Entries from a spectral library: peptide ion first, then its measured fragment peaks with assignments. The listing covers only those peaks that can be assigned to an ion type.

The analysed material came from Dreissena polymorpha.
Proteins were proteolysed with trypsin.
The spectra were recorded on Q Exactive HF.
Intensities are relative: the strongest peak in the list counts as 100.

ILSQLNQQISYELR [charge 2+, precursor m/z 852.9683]
136.076	18	Y immonium
175.119	24	y1
199.181	50	a2
201.123	3	int(LS)
216.098	38	int(SQ)
227.175	41	b2
228.134	4	int(LN)
288.203	35	y2
311.172	12	int(LSQ-H2O)
314.206	3	b3
329.181	28	int(LSQ)
356.190	3	int(QLN)
371.169	3	int(NQQ)
414.273	3	a4
417.247	16	y3
424.256	9	b4-H2O
442.268	17	b4
484.254	4	int(QLNQ)
555.350	4	b5
580.309	15	y4
667.340	75	y5
780.424	44	y6
891.460	4	y7-NH3
908.483	48	y7
1018.526	3	y8-H2O
1019.519	11	y8-NH3
1036.544	40	y8
1133.559	16	y9-NH3
1150.584	100	y9
1246.633	8	y10-NH3
1263.668	48	y10
1391.734	10	y11
1478.760	47	y12
Probability correct: 0.99

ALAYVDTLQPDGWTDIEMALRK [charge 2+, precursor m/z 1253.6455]
185.129	9	b2
207.113	4	int(AY-CO)
235.108	6	int(AY)
256.165	23	b3
334.177	6	int(AYV)
378.167	6	int(YVD)
391.233	11	a4
419.226	15	b4
449.202	4	int(AYVD)
490.299	5	a5
518.300	7	b5
618.381	8	y5
633.328	4	b6
716.362	8	b7-H2O
734.368	10	b7
747.424	10	y6
829.442	5	b8-H2O
847.451	6	b8
860.505	17	y7
975.525	7	b9
1076.575	7	y9
1262.646	4	y10
1319.672	32	y11
1434.688	5	y12
1513.730	6	b14-H2O
1514.728	8	b14-NH3
1531.758	100	b14
1641.792	4	y14-H2O
1642.798	16	y14-NH3
1659.816	16	y14
1772.928	9	y15
1873.951	8	y16
1988.991	9	y17
Probability correct: 0.90

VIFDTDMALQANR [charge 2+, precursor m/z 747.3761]
120.081	39	F immonium
175.119	17	y1
185.165	100	a2
213.159	38	b2
217.081	5	int(DT)
235.108	6	int(FD-CO)
242.150	2	int(LQ)
263.102	14	int(FD)
272.136	3	y2-NH3
289.161	6	y2
318.110	3	int(DMA)
332.109	3	int(DTD)
343.170	2	y3-NH3
360.197	15	y3
364.150	3	int(FDT)
376.187	3	int(IFD)
471.231	6	y4-NH3
479.176	6	int(FDTD)
488.258	17	y4
601.342	24	y5
672.379	31	y6
803.419	41	y7
918.444	28	y8
1019.494	36	y9
1134.520	32	y10
1263.577	7	y11-H2O
1281.590	57	y11
Probability correct: 0.99